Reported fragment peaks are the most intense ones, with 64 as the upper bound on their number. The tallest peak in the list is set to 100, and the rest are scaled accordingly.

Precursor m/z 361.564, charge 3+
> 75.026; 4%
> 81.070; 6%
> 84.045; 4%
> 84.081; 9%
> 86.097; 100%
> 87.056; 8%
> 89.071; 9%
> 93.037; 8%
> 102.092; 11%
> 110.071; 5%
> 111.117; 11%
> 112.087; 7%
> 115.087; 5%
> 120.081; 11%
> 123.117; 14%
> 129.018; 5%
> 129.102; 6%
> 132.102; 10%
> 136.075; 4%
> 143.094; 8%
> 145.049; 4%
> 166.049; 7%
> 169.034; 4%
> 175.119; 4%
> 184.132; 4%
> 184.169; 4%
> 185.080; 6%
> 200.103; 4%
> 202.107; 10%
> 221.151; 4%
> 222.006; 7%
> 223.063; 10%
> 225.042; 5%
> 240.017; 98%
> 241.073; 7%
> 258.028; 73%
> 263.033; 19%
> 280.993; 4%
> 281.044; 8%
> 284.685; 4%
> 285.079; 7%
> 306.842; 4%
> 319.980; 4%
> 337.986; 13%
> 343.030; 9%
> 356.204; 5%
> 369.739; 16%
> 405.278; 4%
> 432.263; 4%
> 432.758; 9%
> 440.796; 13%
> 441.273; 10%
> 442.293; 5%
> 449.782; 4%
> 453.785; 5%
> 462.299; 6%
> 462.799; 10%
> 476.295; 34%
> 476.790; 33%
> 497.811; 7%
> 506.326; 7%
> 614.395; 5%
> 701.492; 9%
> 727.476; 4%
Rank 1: AQRILRVNL
How sure: very strong
Elemental formula: C47H87N17O12 | Theoretical neutral mass: 1081.6720 Da | Intensity explained: 28% | From protein: Coiled-coil domain-containing protein 71 (CCDC71, Q8IV32) | Organism: Homo sapiens | Residues whose order the peaks leave open: L5-R6, V7-N8
Peaks accounted for:
- imm Q-NH3, 84.045
- imm L/I, 86.097
- imm N, 87.056
- imm R-NH3, 112.087
- y1, 132.102
- b2, 200.103
- b3, 356.204
- b6++, 369.739
- y7++, 442.293
- b8++, 476.295
- y8-NH3++, 497.811
- y8++, 506.326
- y5, 614.395
- y6, 727.476

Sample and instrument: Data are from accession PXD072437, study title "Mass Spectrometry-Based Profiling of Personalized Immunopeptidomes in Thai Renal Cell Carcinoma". The sample is from Homo sapiens. The sample: material: kidney tumour tissue; clinical group: renal cell carcinoma; extract: HLA class I immunopeptides (W6/32 immunoprecipitation); fraction: 4. Digestion: none; peptides measured without protease treatment. The data come from Q Exactive HF.